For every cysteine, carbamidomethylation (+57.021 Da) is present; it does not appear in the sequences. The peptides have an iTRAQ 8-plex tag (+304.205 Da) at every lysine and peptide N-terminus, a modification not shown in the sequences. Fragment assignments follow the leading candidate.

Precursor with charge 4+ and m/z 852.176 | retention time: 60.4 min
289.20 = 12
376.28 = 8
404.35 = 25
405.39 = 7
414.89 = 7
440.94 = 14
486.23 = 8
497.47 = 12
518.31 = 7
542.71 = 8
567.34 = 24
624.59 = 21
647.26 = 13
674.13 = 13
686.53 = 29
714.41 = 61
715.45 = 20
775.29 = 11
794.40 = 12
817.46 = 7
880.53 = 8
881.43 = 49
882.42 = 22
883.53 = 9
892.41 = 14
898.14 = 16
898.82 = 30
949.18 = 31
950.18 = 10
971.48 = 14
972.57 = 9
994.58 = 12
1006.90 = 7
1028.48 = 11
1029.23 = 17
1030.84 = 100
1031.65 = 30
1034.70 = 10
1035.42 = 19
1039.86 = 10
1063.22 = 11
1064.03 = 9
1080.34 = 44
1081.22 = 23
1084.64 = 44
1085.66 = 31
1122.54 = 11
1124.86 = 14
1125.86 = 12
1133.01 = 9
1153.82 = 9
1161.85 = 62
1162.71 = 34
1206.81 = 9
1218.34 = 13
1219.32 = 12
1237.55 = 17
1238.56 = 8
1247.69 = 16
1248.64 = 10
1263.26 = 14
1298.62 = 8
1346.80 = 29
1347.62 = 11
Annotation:
y4 518.31
y5 647.26
y6 794.40
y7 881.43
y8 994.58
y9 1122.54
y10 1237.55
y13 2+ 949.18
y14 2+ 1030.84
y15 2+ 1080.34
y16 2+ 1161.85
y17 2+ 1218.34
b1 404.35
b2 567.34
b3 714.41
b5 971.48
b6 1084.64
b7 1247.69
b11 2+ 1028.48
b14 2+ 1206.81
b15 2+ 1263.26
a1 376.28
a3 686.53
b8 or y19 2+ 1346.80
b1 13C 405.39
b3 13C 715.45
y7 13C 882.42
b5 13C 972.57
b6 13C 1085.66
y10 13C 1238.56
b7 13C 1248.64
Leading candidate: VYM(ox)PCLYVYNKIDQISM(ox)EEVDR
How sure: confident
Calculated monoisotopic mass: 3404.6916 Da
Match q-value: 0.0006
Protein: Developmentally-regulated GTP-binding protein 2 (Drg2, A6HF46)
Position in protein: 237-258
Neutral mass: 3404.675 Da
Order not fixed by the main ion series: P4-C5, N10-K11, E19-R22

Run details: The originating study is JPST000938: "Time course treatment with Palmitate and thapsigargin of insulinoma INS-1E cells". This sample is of Rattus rattus origin. Conditions of this sample: material: INS-1E insulinoma cells; strain: INS-1E. Protease: trypsin. Run on LTQ Orbitrap Velos, fragmented with CID. The fragment scans are low resolution (about ±0.5 m/z).